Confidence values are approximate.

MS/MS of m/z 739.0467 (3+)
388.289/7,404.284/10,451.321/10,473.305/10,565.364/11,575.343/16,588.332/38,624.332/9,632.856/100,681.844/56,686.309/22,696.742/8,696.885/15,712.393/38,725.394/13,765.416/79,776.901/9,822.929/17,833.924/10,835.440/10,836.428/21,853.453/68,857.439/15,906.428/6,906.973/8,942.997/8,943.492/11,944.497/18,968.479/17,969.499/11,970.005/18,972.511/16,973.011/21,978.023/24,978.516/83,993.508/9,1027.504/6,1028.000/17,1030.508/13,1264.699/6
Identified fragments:
m/z 404.284: b1
m/z 451.321: y1
m/z 473.305: b2-H3PO4
m/z 565.364: y2
m/z 575.343: b5-H3PO4^2
m/z 588.332: b3-H3PO4
m/z 624.332: b5^2
m/z 632.856: b6-H3PO4^2
m/z 681.844: b6^2
m/z 686.309: b3
m/z 696.885: b7-H3PO4^2
m/z 725.394: y3
m/z 765.416: y7^2
m/z 776.901: b8-H3PO4^2
m/z 822.929: y8^2
m/z 833.924: b9-H3PO4^2
m/z 835.440: y4-H2O
m/z 836.428: y4-NH3
m/z 853.453: y4
m/z 857.439: y9-H3PO4^2
m/z 906.428: y9^2
m/z 968.479: y5
m/z 1264.699: b6-H3PO4
Candidates: {"[TMTpro]-VS[Phospho]DK[TMTpro]EDQC[Carbamidomethyl]NK[TMTpro]": 0.99}
Theoretical neutral mass: 2214.1173 Da
Explained intensity: 64%
Backbone bonds with an ion: 8 of 9
Protein's organism: Plasmodium falciparum
Residues whose order the peaks leave open: K4-E5

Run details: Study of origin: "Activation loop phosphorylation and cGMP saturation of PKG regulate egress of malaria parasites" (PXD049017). The biological source of the sample is Plasmodium falciparum 3D7. Recorded for this sample: strain: 3D7; material: schizonts; treatment: compound 2 for 2 h then washout for 15 min; extract: phosphopeptides (SMOAC TiO2 and Fe-NTA), high pH reversed-phase fraction; tmt mix: PKG-GFP control, pkg T695A and pkg T695E lines (rapamycin treated), 3 biological x 2 technical replicates; fraction: 4. For digestion, trypsin was used. Fragmentation was carried out by CID, with Orbitrap Eclipse as the instrument.